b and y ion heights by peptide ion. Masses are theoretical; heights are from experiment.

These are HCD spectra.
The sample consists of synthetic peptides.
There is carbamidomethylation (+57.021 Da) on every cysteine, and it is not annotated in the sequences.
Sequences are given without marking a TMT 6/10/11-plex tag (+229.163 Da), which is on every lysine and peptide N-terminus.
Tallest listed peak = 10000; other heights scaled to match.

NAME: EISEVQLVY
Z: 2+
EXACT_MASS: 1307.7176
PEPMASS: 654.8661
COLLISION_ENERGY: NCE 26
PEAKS
915.498 : 10000 [b6]
688.371 : 5601 [b4]
1028.583 : 4600 [b7]
787.440 : 2800 [b5]
182.081 : 1000 [y1]
281.150 : 1000 [y2]
1127.651 : 500 [b8]
472.297 : 400 [b2]
559.329 : 300 [b3]

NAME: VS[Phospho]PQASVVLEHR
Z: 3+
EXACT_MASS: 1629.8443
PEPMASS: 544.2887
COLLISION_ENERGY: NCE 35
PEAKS
653.373 : 10000 [y5]
554.305 : 8799 [y4]
175.119 : 5298 [y1]
839.473 : 4500 [y7]
441.220 : 3899 [y3]
752.441 : 3301 [y6]
721.348 : 3101 [b4]
910.510 : 2400 [y8]
496.237 : 2200 [b2]
327.190 : 1400 [y5^2]
792.385 : 1100 [b5]
277.656 : 800 [y4^2]
329.239 : 700 [b1]
420.240 : 600 [y7^2]
376.724 : 400 [y6^2]
455.759 : 400 [y8^2]
879.417 : 400 [b6]
978.486 : 200 [b7]
156.593 : 100 [y2^2]
593.290 : 100 [b3]
1077.554 : 100 [b8]

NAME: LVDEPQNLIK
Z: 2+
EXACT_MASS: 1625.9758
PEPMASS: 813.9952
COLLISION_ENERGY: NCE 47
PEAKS
557.350 : 10000 [b3]
343.254 : 9399 [b1]
376.276 : 5498 [y1]
686.392 : 3201 [b4]
442.323 : 2800 [b2]
489.360 : 2200 [y2]
602.444 : 700 [y3]
716.487 : 500 [y4]
1025.547 : 500 [b7]
911.504 : 400 [b6]
941.598 : 400 [y6]
783.445 : 300 [b5]
844.545 : 100 [y5]